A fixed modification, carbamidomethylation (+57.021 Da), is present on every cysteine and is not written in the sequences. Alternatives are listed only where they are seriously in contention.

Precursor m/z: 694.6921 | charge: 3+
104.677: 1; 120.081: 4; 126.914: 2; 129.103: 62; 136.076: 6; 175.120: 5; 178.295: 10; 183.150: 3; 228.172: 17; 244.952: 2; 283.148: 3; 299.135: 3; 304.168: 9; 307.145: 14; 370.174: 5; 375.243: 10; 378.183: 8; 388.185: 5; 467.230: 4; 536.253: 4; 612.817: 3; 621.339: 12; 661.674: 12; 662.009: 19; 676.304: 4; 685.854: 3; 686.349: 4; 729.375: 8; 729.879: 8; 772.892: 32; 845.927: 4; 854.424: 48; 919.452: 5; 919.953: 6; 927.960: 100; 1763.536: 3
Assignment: VKFYSSEPNNLREELTR, 90%
PTMs: none; Formula: C91H144N26O30; Theoretical neutral mass: 2081.0542 Da; Intensity explained: 68%; Backbone bonds with an ion: 8 of 16; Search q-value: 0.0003; From protein: Band 4.1-like protein 5 (EPB41L5, Q9HCM4); Location: 120-136; Precursor neutral mass: 2081.054 Da
Peak assignments: 175.120 [y1]; 621.339 [y10²⁺]; 685.854 [y11²⁺]; 729.375 [y12²⁺]; 772.892 [y13²⁺]; 854.424 [y14²⁺]; 927.960 [y15²⁺]; 661.674 [y16³⁺]; 228.172 [b2]; 375.243 [b3]; 919.452 [y15-NH3²⁺]; 304.168 [b5-H2O²⁺]; 120.081 [Imm-F]; 136.076 [Imm-Y]; 662.009 [y16³⁺+i]; 729.879 [y12²⁺+i]; 919.953 [y15-NH3²⁺+i]

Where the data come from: Species sampled: Homo sapiens. Recorded for this sample: strain: HepG2; material: cell lysate; extract: biotinylated RNA probe streptavidin pull-down; fraction: gel band 04. Digested with trypsin. Spectra were acquired on Orbitrap Fusion Lumos.